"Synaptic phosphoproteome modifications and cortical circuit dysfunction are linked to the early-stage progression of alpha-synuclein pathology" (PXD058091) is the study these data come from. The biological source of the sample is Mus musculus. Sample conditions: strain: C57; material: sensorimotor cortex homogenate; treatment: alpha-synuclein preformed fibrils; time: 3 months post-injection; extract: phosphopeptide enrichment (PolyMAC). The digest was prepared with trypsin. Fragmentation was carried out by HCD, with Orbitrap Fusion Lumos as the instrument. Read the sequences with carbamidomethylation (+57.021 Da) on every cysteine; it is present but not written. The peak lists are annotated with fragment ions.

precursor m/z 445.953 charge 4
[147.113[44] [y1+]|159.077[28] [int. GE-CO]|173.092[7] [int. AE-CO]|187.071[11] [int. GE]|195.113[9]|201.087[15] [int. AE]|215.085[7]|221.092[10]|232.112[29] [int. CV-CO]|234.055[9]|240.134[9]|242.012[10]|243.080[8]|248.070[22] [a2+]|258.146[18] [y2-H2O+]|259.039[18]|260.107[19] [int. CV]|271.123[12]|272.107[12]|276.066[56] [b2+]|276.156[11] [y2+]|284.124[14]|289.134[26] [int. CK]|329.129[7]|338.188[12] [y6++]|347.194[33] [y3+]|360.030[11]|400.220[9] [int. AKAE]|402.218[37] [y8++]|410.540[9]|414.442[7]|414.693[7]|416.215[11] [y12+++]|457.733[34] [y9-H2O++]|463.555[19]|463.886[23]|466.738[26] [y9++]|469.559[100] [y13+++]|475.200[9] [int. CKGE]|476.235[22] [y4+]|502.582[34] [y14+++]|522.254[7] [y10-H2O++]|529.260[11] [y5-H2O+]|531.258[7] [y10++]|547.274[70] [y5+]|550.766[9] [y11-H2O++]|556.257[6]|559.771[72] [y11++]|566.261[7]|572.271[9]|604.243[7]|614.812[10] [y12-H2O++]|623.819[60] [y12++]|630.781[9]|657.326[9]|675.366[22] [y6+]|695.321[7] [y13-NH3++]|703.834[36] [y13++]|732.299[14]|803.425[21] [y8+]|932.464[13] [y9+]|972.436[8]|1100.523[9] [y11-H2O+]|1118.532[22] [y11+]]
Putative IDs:
1. DCVCKGEEGAKAEAEK - near certain
Intensity explained: 79%
Cleavages seen: 13 of 15
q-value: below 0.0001
Species: Mus musculus
Order taken from the database: D1-C2, G9-A10